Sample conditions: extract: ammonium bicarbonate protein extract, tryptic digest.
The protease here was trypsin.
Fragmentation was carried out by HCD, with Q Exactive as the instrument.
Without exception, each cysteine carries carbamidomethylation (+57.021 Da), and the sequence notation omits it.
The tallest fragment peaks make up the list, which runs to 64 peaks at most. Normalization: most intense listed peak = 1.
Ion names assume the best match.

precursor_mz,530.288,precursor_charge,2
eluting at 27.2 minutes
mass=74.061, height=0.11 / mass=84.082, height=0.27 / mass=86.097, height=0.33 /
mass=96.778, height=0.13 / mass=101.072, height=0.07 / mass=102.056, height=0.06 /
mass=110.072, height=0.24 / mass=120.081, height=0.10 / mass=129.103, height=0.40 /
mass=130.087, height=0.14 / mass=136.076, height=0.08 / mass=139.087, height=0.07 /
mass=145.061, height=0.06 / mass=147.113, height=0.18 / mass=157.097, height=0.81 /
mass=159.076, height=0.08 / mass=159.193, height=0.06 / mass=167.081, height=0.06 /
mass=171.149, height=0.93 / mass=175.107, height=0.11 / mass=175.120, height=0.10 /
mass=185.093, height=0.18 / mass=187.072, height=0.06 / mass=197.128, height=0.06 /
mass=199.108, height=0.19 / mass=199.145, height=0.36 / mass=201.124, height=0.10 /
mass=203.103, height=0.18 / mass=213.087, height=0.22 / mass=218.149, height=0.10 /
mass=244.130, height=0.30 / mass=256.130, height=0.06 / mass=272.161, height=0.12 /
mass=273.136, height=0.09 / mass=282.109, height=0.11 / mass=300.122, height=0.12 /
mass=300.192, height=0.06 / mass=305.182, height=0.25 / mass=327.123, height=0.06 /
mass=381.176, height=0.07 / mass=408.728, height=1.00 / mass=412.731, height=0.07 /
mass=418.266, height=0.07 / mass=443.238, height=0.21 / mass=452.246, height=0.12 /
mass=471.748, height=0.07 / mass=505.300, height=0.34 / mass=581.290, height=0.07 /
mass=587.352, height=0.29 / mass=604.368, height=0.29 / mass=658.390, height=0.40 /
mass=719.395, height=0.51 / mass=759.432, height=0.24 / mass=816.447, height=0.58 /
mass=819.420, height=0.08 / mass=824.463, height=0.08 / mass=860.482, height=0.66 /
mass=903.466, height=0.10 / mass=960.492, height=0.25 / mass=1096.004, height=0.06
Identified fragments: y1 +K 147.113; y2 +A 218.149; y3 +S 305.182; y4 +I 418.266; y5 +S 505.300; y6 +V 604.368; y7 +D 719.395; y8 +P 816.447; y8^2 408.728; y9^2 +S 452.246; b2 +VG 157.097; b3 +S 244.130; y1-NH3 130.087; y2-NH3 201.124; y9-H2O^2 443.238; y10-H2O^2 471.748; b2-H2O 139.087; a2 129.103; GS internal 145.061; SA internal 159.076; SP-H2O internal 167.081; SP internal 185.093; PD internal 213.087; ISA internal 272.161; SPD-H2O internal 282.109; SPD internal 300.122; VSI internal 300.192; immonium K-NH3 84.082; immonium L/I 86.097
Potential peptides:
1. VGSPDVSISAK (99%)
Modified residues: none
Elemental formula: C45H78N12O17
Bonds covered: 9 of 10
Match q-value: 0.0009
Measured neutral mass: 1058.561 Da
Order not fixed by the main ion series: V1-G2